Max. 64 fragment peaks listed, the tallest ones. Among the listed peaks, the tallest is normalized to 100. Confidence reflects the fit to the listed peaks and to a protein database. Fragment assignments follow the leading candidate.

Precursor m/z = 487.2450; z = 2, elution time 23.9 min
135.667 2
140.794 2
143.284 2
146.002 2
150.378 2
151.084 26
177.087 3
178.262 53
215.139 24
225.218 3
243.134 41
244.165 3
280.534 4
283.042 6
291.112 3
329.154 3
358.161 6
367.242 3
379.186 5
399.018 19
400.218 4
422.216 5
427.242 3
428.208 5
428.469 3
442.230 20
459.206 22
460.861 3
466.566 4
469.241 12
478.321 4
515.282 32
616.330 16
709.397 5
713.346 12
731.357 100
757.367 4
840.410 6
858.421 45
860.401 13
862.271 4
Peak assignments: 244.165 [y2], 515.282 [y5], 616.330 [y6], 731.357 [y7], 860.401 [y8], 243.134 [b2], 358.161 [b3], 459.206 [b4], 858.421 [b8], 400.218 [y4-H2O], 713.346 [y7-H2O], 840.410 [b8-H2O], 215.139 [a2]
Proposed peptides:
#1 IEDTPSSKP (99%)
Modifications: none
Chemical formula: C41H68N10O17
Error: -1.0 ppm
Intensity explained: 61%
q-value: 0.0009
Taxon: Homo sapiens
Observed mass: 972.475 Da
Order not shown by the fragments: P5-S7

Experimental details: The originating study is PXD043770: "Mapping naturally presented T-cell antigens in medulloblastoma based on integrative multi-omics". The sample material stems from Homo sapiens. Conditions of this sample: material: brain tumor tissue; clinical group: medulloblastoma; extract: HLA class I immunoprecipitation (W6/32). The experiment did not involve protease digestion of the sample. Mass spectrometer: Orbitrap Fusion Lumos. Fragmentation method: CID.